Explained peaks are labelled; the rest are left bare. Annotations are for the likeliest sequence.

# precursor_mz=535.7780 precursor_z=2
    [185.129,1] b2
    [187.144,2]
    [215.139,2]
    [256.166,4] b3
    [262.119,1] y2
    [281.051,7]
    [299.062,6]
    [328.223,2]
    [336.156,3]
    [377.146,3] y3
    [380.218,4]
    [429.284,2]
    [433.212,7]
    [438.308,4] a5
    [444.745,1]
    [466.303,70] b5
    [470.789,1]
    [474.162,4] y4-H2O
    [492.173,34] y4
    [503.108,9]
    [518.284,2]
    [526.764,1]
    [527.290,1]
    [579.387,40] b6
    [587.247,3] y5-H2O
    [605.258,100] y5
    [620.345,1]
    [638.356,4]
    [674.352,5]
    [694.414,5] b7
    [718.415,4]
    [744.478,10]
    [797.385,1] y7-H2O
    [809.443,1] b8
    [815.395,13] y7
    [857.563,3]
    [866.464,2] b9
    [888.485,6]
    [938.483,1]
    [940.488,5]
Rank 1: ALAPILDDGW 99%
Calculated monoisotopic mass: 1069.5444 Da
Precursor error: -2.8 ppm
Bonds covered: 7 of 9
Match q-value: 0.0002
Observed mass: 1069.541 Da

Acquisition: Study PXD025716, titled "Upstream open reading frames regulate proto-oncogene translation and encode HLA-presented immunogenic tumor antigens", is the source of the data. The analysed material came from Homo sapiens. Experimental condition: material: CD34-enriched hematopoietic progenitor cells from mobilized blood; clinical group: benign (no hematological malignancy); extract: HLA class I peptides (W6/32 immunoaffinity); method: nano-LC-MS/MS, Orbitrap Fusion Lumos, CID, positive. Digestion: none; peptides measured without protease treatment. Fragmentation: CID.